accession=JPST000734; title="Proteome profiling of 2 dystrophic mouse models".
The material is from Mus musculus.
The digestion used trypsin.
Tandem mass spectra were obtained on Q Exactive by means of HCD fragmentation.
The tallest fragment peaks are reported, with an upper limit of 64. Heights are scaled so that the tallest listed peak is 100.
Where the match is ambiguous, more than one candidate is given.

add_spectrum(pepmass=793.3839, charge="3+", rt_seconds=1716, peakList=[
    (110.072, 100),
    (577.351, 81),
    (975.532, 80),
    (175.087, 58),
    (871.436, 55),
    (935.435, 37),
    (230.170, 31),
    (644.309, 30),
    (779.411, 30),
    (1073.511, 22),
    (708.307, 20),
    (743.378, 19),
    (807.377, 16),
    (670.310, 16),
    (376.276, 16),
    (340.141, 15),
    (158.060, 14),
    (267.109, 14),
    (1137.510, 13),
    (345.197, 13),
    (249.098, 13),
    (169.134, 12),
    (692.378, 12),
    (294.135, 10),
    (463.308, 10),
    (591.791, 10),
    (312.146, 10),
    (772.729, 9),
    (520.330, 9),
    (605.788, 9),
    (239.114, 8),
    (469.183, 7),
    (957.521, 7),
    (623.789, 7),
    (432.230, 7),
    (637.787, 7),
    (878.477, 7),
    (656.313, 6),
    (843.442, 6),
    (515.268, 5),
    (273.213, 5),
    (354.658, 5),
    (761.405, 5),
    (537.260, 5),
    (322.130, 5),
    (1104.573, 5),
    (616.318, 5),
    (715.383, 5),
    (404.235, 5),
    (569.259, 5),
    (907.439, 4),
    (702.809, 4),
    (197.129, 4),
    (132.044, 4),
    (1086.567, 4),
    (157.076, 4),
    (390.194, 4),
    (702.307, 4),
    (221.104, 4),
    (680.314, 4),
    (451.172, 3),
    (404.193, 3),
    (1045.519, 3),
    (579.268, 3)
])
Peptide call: (+229.16)-DSM(+15.99)EVQW(+15.99)HEPVSDGGSK(+229.16)
Estimated probability: 0.90
Competing matches: none found
Modified residues: a TMT 6/10/11-plex tag on the N-terminus, oxidation on M3, oxidation on W7 and a TMT 6/10/11-plex tag on K17
Elemental formula: C95[13C]8H158N24[15N]2O36S
Calculated monoisotopic mass: 2377.1262 Da
Explained intensity: 79%
Backbone bonds with an ion: 16 of 16
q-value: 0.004
Measured neutral mass: 2377.130 Da
Labelled peaks: 376.276 y1 +K(+229.16); 463.308 y2 +S; 520.330 y3 +G; 577.351 y4 +G; 692.378 y5 +D; 779.411 y6 +S; 878.477 y7 +V; 975.532 y8 +P; 1104.573 y9 +E; 345.197 b1 +(+229.16)-D; 432.230 b2 +S; 579.268 b3 +M(+15.99); 708.307 b4 +E; 807.377 b5 +V; 935.435 b6 +Q; 1137.510 b7 +W(+15.99); 637.787 b8^2 +H; 702.307 b9^2 +E; 761.405 y6-H2O; 957.521 y8-H2O; 1086.567 y9-H2O; 515.268 b3-CH4SO; 644.309 b4-CH4SO; 743.378 b5-CH4SO; 871.436 b6-CH4SO; 1073.511 b7-CH4SO; 404.235 a2; 680.314 a4; 907.439 a6; 169.134 PV-CO internal; 197.129 PV internal; 239.114 HE-CO internal; 249.098 HE-H2O internal; 267.109 HE internal; 312.146 W(+15.99)H-CO internal; 340.141 W(+15.99)H internal; 451.172 W(+15.99)HE-H2O internal; 469.183 W(+15.99)HE internal; 110.072 imm H; 230.170 intact tag; 702.809 b9^2+i